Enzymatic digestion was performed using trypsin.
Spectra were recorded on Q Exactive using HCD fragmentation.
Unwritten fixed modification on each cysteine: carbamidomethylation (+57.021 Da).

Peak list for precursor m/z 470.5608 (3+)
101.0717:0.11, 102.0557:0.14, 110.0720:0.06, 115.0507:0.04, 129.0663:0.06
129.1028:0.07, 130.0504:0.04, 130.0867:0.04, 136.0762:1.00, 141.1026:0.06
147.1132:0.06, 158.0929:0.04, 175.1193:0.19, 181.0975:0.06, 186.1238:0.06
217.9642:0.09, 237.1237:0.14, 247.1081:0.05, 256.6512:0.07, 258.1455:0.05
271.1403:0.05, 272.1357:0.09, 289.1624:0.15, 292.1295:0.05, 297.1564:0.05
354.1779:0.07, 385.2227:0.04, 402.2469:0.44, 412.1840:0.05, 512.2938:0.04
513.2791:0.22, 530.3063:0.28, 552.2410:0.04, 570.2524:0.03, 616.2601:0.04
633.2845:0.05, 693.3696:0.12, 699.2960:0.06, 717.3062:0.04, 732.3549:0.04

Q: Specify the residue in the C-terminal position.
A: R (arginine).

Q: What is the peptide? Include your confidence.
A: EK[GG]DTEYQLNR
Confidence in the match: almost certain, 99%

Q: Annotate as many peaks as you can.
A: 175.12 y1, 289.16 y2, 402.25 y3, 530.31 y4, 693.37 y5, 717.31 b5, 158.09 y1-NH3, 272.14 y2-NH3, 385.22 y3-NH3, 512.29 y4-H2O, 513.28 y4-NH3, 354.18 b2-H2O, 570.25 b4-H2O, 699.30 b5-H2O, 102.06 a1, 292.13 int(YQ), 101.07 imm. Q, 136.08 imm. Y

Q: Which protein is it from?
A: TBC domain-containing protein kinase-like protein (TBCK, Q8TEA7), residues 432 to 441.